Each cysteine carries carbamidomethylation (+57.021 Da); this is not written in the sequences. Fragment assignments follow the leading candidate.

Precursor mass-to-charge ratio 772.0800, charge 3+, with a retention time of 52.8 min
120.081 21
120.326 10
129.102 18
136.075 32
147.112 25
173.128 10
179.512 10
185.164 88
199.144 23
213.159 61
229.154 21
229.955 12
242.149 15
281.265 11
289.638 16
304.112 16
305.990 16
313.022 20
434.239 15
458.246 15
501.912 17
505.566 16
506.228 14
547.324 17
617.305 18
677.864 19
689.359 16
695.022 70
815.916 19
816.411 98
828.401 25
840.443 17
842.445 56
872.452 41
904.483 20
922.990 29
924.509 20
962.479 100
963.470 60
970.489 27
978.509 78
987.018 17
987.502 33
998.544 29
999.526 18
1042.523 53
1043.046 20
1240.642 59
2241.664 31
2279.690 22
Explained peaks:
147.112 → y1
434.239 → y3
547.324 → y4
842.445 → y7
998.544 → y9
1240.642 → y11
815.916 → y14++
872.452 → y15++
922.990 → y16++
987.502 → y17++
213.159 → b2
129.102 → y1-H2O
924.509 → y8-NH3
978.509 → y17-H2O++
1042.523 → y18-H2O++
185.164 → a2
242.149 → int(LQ)
136.075 → immonium Y
Best candidate: VLQQ[+0.9840]TLNYINQGVSHALTWK
Conf.: about even, 40%
Close rivals: VLQQTLNYINQGVSHALTWK selected as M+1 (less likely, 35%); VLQ[+0.9840]QTLNYINQGVSHALTWK (less likely, 20%)
Source protein: Importin-7 (IPO7, O95373); Position in protein: 321-340

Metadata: Taxon: Homo sapiens. Proteolytic enzyme: trypsin. Fragmented by HCD.